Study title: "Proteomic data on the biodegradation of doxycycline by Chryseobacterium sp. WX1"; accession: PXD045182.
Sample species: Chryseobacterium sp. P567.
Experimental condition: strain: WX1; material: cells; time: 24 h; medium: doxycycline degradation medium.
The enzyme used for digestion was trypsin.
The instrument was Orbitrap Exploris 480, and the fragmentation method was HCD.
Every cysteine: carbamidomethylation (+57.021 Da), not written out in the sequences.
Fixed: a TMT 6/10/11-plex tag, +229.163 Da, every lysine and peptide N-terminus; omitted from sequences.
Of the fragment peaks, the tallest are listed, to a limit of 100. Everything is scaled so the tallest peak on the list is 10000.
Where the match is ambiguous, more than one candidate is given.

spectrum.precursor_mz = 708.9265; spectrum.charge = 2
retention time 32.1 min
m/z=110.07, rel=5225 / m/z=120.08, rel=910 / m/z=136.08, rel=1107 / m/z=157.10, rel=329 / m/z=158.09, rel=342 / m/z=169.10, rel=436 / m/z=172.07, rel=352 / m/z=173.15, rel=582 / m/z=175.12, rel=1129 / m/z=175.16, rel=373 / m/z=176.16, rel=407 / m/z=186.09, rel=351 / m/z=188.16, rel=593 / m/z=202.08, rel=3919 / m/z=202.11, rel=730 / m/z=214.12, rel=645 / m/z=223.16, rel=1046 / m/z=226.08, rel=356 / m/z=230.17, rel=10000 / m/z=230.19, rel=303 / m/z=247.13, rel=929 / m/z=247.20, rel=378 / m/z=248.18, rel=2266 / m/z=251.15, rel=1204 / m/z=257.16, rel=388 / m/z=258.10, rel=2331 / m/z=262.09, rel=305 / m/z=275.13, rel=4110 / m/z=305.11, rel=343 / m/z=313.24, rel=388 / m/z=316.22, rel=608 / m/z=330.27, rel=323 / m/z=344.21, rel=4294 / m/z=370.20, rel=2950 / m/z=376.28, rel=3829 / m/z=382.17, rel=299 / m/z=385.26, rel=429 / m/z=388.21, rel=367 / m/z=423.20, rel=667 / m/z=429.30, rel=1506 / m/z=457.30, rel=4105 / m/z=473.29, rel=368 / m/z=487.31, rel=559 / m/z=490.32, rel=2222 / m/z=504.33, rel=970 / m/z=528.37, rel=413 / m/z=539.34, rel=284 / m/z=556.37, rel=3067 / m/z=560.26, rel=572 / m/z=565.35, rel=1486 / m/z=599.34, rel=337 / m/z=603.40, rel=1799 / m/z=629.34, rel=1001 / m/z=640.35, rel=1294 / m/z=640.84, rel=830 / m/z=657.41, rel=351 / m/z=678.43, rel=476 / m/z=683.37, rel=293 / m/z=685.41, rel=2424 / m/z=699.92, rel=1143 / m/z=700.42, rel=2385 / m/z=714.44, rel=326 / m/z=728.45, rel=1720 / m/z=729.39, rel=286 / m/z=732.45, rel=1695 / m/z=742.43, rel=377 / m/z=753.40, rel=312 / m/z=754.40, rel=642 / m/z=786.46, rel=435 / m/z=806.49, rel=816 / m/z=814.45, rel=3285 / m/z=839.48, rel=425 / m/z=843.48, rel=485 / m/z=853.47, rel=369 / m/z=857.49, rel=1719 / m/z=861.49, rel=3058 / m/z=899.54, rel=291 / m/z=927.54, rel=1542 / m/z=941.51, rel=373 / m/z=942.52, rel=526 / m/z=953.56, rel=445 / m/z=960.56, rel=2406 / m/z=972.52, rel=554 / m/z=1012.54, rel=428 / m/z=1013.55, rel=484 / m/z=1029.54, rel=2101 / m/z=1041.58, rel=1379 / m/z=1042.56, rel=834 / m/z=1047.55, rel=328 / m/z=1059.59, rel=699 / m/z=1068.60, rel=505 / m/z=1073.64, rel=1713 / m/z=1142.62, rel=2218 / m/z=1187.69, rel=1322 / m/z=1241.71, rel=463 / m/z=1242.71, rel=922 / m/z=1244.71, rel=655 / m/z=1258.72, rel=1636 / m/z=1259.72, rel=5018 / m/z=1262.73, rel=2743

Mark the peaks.
* 230.17 = whole tag
* 316.22 = a1
* 344.21 = b1
* 376.28 = y1
* 429.30 = a2
* 457.30 = b2
* 473.29 = y2-NH3
* 490.32 = y2
* 528.37 = a3
* 539.34 = b3-NH3
* 556.37 = b3
* 603.40 = y3
* 657.41 = a4
* 685.41 = b4
* 699.92 = prec-H2O²⁺
* 700.42 = prec-NH3²⁺
* 714.44 = y4-H2O
* 732.45 = y4
* 786.46 = a5
* 814.45 = b5
* 843.48 = y5-H2O
* 861.49 = y5
* 899.54 = a6
* 927.54 = b6
* 960.56 = y6
* 1041.58 = b7
* 1073.64 = y7

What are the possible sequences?
NLVEELNK - 0.99

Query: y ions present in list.
y1, y2, y3, y4, y5, y6 and y7.

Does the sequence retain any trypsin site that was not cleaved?
Zero missed sites.